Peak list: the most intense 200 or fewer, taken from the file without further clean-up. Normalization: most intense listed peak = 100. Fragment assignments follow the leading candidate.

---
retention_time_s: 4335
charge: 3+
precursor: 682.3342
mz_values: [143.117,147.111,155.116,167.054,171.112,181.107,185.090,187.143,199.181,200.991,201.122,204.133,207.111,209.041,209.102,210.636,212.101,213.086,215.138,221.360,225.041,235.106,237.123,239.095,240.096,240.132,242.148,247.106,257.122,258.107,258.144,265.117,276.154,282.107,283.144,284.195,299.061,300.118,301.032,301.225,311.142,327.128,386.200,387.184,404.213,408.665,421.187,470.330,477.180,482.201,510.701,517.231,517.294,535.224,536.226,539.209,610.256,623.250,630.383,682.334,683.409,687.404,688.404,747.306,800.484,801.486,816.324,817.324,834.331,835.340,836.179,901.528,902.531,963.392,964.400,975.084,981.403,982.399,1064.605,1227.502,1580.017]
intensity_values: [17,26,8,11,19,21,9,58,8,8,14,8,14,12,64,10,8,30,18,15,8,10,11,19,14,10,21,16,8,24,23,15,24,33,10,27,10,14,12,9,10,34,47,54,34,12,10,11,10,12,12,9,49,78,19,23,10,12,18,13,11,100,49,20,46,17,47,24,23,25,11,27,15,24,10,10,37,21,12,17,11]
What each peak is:
internal LG-CO: 143.117
y1: 147.111
internal LG: 171.112
a2: 181.107
internal PD-CO: 185.090
internal TL-CO: 187.143
internal SF-CO: 207.111
b2: 209.102
internal NP: 212.101
internal PD: 213.086
internal TL: 215.138
internal SF: 235.106
internal YT-CO: 237.123
internal QE-H2O: 240.096
internal IQ: 242.148
internal YT-H2O: 247.106
internal QE: 258.107
y2-H2O: 258.144
internal YT: 265.117
y2: 276.154
internal PDS-H2O: 282.107
internal LGL: 284.195
internal PDS: 300.118
internal PDN: 327.128
y3-H2O: 386.200
y3-NH3: 387.184
y3: 404.213
b8-H2O++: 408.665
b4: 421.187
b9-H2O++: 482.201
y4: 517.294
b5: 535.224
b5 isotope: 536.226
internal PDNPD: 539.209
b11++: 623.250
y5: 630.383
precursor+++: 682.334
y6: 687.404
y6 isotope: 688.404
b7: 747.306
y7: 800.484
y7 isotope: 801.486
b8-H2O: 816.324
b8-H2O isotope: 817.324
b8: 834.331
b8 isotope: 835.340
y8: 901.528
y8 isotope: 902.531
b9-H2O: 963.392
b9-H2O isotope: 964.400
b9: 981.403
b9 isotope: 982.399
y9: 1064.605
b11-H2O: 1227.502
Best candidate: HAPDNPDSFYTLGLIQEK
How sure: 0.99
Modified residues: none
Chemical formula: C92H137N23O30
Explained intensity: 83%
Protein: Peptidase C14 caspase domain-containing protein (NITMOv2_3180, A0A0K2GFF4)

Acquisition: Biological source: Nitrospira moscoviensis. The sample: run type: fraction series; strain: M-1; genome: NZ_CP011801.1; material: cells; medium: NOB mineral salts medium with nitrite; setting: membrane bioreactor, steady state; extract: soluble protein fraction, high pH reversed-phase fractionated; fraction: high pH fraction 4. Peptides were produced with trypsin as the protease. Spectrometer: Q Exactive.